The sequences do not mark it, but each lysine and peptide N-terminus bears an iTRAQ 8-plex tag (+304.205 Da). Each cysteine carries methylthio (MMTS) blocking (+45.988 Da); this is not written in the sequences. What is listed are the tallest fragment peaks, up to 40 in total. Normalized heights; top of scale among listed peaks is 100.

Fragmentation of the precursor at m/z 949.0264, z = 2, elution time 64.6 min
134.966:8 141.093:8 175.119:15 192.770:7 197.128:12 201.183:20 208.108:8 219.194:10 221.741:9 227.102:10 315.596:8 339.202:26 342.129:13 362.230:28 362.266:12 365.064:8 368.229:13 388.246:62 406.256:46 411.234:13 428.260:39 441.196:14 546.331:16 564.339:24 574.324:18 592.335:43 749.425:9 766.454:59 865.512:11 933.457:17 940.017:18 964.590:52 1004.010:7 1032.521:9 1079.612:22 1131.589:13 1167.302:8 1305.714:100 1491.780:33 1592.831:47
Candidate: TWPEDVVPLQPVGR (near certain)
Modified residues: only the fixed ones; Chemical formula: C80[13C]7H137N22[15N]O24; Theoretical neutral mass: 1896.0412 Da; Error: -1.6 ppm; Backbone bonds with an ion: 8 of 13; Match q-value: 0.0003; Neutral mass: 1896.038 Da
Fragment matches:
y1	175.119
internal-VP	197.128
internal-PE	227.102
internal-PLQ	339.202
internal-PED	342.129
b1	406.256
y4-17	411.234
y4	428.260
internal-PEDV	441.196
a2	564.339
b2-18	574.324
b2	592.335
y7-17	749.425
y7	766.454
y8	865.512
b5	933.457
precursor-18(2+)	940.017
y9	964.590
b6	1032.521
y10	1079.612
b7	1131.589
y12	1305.714
y13	1491.780

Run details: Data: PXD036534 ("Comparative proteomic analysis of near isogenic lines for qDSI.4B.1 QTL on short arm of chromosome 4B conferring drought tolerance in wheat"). Species: Triticum aestivum. Flag leaf protein extracted in SDS buffer, chloroform/methanol precipitated, trypsin digested, reduced/alkylated (TCEP/MMTS), iTRAQ 8-plex labelled and pooled; high-pH C18 fractionation into 12 fractions; nanoLC C18 on Q Exactive HF, data-dependent MS/MS. Experimental condition: strain: near-isogenic line pair qDSI.4B.1-8; material: flag leaf; time: 7 days after anthesis; fraction: 8. Protein cleavage by trypsin. MS instrument: Q Exactive HF.